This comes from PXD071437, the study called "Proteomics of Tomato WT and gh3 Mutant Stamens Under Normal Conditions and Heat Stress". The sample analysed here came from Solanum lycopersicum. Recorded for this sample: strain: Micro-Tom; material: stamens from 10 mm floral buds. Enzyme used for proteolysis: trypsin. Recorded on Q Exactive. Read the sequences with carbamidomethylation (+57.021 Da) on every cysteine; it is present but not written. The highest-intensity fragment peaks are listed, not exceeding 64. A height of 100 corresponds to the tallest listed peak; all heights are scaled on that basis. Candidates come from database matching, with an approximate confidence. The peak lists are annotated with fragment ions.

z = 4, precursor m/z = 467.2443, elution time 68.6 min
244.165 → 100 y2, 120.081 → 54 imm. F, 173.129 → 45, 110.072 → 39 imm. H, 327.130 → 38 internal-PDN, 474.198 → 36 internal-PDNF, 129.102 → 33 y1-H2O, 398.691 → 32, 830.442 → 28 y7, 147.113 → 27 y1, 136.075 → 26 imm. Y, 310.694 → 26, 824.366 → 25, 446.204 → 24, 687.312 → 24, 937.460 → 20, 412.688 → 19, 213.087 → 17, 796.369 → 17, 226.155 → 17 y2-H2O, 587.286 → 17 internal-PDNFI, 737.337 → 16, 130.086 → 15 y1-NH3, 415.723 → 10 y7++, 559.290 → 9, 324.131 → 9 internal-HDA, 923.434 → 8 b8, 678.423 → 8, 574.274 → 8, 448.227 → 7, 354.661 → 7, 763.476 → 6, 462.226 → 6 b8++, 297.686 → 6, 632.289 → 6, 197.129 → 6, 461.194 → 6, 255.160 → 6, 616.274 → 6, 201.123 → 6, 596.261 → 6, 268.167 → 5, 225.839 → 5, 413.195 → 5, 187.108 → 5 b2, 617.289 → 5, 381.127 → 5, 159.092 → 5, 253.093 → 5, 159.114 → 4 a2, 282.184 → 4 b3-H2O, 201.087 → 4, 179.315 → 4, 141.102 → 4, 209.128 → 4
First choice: VSLYHDAHIPDNFIPK, probability 0.90
Formula: C87H128N22O24
Error: +0.5 ppm
Bonds covered: 5 of 15
Protein: Phospholipase D (LOC101253987, A0A3Q7FSS0)
Protein's organism: Solanum lycopersicum
Precursor neutral mass: 1864.948 Da
Residues whose order the peaks leave open: V1-S2, L3-H8, P10-I14